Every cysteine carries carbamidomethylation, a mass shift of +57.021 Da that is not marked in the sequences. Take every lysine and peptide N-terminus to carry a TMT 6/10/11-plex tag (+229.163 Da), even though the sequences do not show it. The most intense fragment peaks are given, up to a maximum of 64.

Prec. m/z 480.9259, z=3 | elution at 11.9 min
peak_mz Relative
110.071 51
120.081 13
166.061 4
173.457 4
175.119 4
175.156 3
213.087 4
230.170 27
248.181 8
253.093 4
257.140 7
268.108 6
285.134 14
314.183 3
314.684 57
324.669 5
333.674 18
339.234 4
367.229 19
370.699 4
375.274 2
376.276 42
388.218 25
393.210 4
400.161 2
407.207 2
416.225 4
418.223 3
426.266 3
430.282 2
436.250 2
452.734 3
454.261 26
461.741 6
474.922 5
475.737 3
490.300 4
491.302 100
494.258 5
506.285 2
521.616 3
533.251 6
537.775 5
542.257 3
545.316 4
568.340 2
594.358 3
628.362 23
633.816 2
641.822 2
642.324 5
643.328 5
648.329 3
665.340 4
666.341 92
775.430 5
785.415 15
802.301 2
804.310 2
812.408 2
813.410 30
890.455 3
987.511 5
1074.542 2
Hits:
1) HSPDFHDK 99%
PTMs: only the fixed ones
Elemental formula: C59[13C]8H99N15[15N]2O18
Calculated mass: 1439.7563 Da
Intensity explained: 86%
Protein: Cytochrome c oxidase subunit 7B2, mitochondrial (COX7B2, Q8TF08)
Species: Homo sapiens
Measured neutral mass: 1439.756 Da
Order not fixed by the main ion series: none
Peak assignments: 110.071: immonium H; 120.081: immonium F; 213.087: internal PD; 230.170: whole tag; 253.093: internal HD; 257.140: internal FH-CO; 285.134: internal FH; 314.684: y3++; 324.669: b4-H2O++; 333.674: b4++; 339.234: a1; 367.229: b1; 376.276: y1; 388.218: y4++; 400.161: internal DFH; 407.207: b5++; 426.266: a2; 436.250: b2-H2O; 454.261: b2; 474.922: p-H2O+++; 475.737: b6++; 491.302: y2; 494.258: y6++; 533.251: b7++; 537.775: y7++; 628.362: y3; 648.329: b4-H2O; 666.341: b4; 775.430: y4; 785.415: a5; 813.410: b5; 890.455: y5; 987.511: y6; 1074.542: y7

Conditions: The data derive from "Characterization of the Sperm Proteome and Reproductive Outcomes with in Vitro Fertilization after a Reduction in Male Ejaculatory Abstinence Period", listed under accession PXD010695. The sample under study is from Homo sapiens. The protease used was trypsin. Instrument = Orbitrap Fusion; fragmentation = HCD.